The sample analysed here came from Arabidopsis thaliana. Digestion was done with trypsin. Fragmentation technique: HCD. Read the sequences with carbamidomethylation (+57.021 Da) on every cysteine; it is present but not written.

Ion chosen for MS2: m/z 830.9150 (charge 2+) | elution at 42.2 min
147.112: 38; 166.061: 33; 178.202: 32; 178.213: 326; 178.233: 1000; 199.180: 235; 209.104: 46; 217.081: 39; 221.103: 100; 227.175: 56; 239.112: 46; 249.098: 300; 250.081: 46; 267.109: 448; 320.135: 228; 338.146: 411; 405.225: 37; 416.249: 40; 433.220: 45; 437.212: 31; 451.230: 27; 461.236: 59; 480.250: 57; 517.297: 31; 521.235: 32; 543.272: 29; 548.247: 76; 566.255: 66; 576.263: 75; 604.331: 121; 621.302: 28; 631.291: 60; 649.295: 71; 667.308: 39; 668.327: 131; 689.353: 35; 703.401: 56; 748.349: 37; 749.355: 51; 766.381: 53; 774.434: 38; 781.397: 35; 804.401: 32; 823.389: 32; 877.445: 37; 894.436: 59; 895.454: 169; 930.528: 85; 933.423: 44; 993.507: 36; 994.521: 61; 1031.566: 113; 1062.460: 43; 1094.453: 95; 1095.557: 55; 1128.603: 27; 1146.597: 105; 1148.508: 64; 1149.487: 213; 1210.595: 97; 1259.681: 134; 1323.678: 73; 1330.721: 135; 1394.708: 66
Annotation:
- 147.112: y_1 +K
- 480.250: y_4 +SM[Oxidation]V
- 668.327: y_6 +ST
- 895.454: y_9 +GAV
- 994.521: y_10 +V
- 1095.557: y_11 +T
- 1210.595: y_12 +D
- 1323.678: y_13 +L
- 1394.708: y_14 +A
- 267.109: b_2 +EH
- 338.146: b_3 +A
- 451.230: b_4 +L
- 566.255: b_5 +D
- 667.308: b_6 +T
- 766.381: b_7 +V
- 823.389: b_8 +G
- 894.436: b_9 +A
- 993.507: b_10 +V
- 416.249: y_4-CH4SO
- 517.297: y_5-CH4SO
- 604.331: y_6-CH4SO
- 703.401: y_7-CH4SO
- 774.434: y_8-CH4SO
- 877.445: y_9-H2O
- 930.528: y_10-CH4SO
- 1031.566: y_11-CH4SO
- 1146.597: y_12-CH4SO
- 1259.681: y_13-CH4SO
- 1330.721: y_14-CH4SO
- 689.353: y_14-NH3++
- 249.098: b_2-H2O
- 320.135: b_3-H2O
- 433.220: b_4-H2O
- 548.247: b_5-H2O
- 649.295: b_6-H2O
- 239.112: a_2
- 209.104: int. HA
- 217.081: int. DT
- 437.212: int. HALD
Match: EHALDTVGAVSTSM[Oxidation]VK
Confidence in the match: 99%
Modifications: oxidation on M14 | Molecular formula: C69H117N19O26S | Error: +1.0 ppm | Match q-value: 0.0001 | Measured neutral mass: 1659.815 Da | Order not fixed by the main ion series: E1-H2, S11-T12, S13-V15